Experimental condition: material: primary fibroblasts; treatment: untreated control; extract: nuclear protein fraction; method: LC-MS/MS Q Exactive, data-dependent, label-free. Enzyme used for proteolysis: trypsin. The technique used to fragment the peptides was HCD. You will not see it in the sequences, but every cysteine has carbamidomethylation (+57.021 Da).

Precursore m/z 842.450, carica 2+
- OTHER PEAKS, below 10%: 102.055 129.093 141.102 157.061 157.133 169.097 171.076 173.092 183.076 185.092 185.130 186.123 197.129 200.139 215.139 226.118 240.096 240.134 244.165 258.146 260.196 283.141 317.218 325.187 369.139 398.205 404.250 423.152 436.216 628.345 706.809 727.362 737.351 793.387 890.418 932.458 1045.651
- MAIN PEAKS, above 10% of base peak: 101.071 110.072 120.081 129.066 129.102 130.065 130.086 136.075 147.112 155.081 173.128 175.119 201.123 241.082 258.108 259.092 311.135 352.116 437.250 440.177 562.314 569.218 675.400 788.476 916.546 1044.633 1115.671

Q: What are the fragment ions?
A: 147.112: y1 | 260.196: y2 | 317.218: y3 | 404.250: y4 | 562.314: y6 | 675.400: y7 | 788.476: y8 | 916.546: y10 | 1044.633: y11 | 1115.671: y12 | 183.076: b2 | 311.135: b3 | 440.177: b4 | 569.218: b5 | 129.102: y1-H2O | 130.086: y1-NH3 | 423.152: b4-NH3 | 155.081: a2 | 283.141: a3 | 240.134: int SGL-H2O | 258.146: int SGL | 101.071: imm(Q) | 102.055: imm(E)

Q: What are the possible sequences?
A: (-17.03)-QAQEEAKGALLGTSGLK (99%)

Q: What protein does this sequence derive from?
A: Death-associated protein kinase 3 (DAPK3, O43293), residues 394 to 410.

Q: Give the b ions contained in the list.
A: b2, b3, b4 and b5.

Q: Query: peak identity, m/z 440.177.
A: The ion b4 accounts for m/z 440.177: the first 4 residues (QAQE), charge 1+.